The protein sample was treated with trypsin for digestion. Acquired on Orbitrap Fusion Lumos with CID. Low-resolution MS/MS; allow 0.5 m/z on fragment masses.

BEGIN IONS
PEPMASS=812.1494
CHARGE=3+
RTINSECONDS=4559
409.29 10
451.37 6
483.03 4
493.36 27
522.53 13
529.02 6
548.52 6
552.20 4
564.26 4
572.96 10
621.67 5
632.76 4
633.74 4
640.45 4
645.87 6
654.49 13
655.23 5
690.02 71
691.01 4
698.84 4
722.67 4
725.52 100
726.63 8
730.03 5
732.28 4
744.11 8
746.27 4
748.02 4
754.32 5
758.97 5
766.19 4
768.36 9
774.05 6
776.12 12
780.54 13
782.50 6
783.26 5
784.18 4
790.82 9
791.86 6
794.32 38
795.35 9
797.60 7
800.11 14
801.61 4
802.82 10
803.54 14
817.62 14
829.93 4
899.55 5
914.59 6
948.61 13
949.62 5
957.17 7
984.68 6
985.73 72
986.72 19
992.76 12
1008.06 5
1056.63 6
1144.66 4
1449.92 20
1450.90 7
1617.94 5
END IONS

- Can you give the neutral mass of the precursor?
  From (m/z − 1.00728) × 3 we get 2433.426 Da.

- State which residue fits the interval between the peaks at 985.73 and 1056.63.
  Gap: 70.90 | Match: alanine (A) | Residue mass: 71.04

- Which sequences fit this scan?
  1. (+304.21)-AVYAAPAPVYAAPAPVVAK(+304.21)	99%

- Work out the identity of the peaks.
  y5 2+ (409.29), y1 (451.37), y7 2+ (493.36), y2 (522.53), y8 2+ (529.02), b9 2+ (572.96), b10 2+ (654.49), b11 2+ (690.02), b12 2+ (725.52), y12 2+ (744.11), b13 2+ (774.05), b5 (780.54), y5 (817.62), b7 (948.61), b7 iso1 (949.62), b17 2+ (957.17), y7 (985.73), y7 iso1 (986.72), b18 2+ (992.76), y8 (1056.63), b9 (1144.66), b12 (1449.92), b12 iso1 (1450.90), b14 (1617.94)

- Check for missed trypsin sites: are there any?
  No.

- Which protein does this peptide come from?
  Uncharacterized protein (Dmel\CG8543, Q9VS75), residues 126 to 144.

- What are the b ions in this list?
  b5, b7, b9, b10, b11, b12, b13, b14, b17 and b18.